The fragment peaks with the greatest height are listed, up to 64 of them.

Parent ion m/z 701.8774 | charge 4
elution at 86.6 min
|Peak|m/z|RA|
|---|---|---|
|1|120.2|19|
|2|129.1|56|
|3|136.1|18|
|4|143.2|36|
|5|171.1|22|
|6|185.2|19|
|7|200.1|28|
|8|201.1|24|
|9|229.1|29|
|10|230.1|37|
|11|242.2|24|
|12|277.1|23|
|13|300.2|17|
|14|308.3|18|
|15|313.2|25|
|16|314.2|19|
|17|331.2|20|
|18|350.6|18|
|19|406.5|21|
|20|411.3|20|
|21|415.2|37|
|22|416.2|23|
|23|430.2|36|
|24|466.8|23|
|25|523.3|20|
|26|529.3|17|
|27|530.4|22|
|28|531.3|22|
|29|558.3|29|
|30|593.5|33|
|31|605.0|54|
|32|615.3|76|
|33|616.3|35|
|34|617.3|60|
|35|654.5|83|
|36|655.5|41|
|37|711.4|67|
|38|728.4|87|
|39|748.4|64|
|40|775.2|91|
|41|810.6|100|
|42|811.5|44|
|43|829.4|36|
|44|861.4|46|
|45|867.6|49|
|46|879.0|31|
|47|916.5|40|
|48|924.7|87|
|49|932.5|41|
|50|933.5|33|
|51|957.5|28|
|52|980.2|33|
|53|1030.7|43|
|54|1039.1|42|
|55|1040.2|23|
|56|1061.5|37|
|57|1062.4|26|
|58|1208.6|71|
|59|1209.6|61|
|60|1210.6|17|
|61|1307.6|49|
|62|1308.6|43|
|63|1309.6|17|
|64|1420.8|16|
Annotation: y4 at 530.4, y5 at 617.3, y6 at 748.4, y7 at 861.4, y8 at 932.5, y8++ at 466.8, y9 at 1061.5, y10 at 1208.6, y10++ at 605.0, y11 at 1307.6, y11++ at 654.5, y12 at 1420.8, y13++ at 775.2, y14++ at 810.6, y15++ at 867.6, y16++ at 924.7, y18++ at 1039.1, b2 at 200.1, b3 at 331.2, b4 at 430.2, b5 at 558.3, b6 at 615.3, b6++ at 308.3, b7 at 728.4, b8 at 829.4, b8++ at 415.2, b9 at 957.5, b11++ at 593.5, y1-H2O at 129.1, b3-H2O at 313.2, imm(F) at 120.2, b6 isotope at 616.3, y9 isotope at 1062.4, y10 isotope at 1209.6, y11 isotope at 1308.6
Putative peptide: KAMVQGITQNNAQIVFEALMSNLRK
Est. probability: 99%
Error: -1.1 ppm
Intensity explained: 67%
Backbone bonds with an ion: 20 of 24
Neutral mass: 2803.480 Da
Order not shown by the fragments: K1-A2, N22-K25

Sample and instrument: Cleaved with trypsin. Peptides were fragmented with HCD and the spectra were recorded on Orbitrap Fusion. Low-resolution MS/MS; allow 0.5 m/z on fragment masses.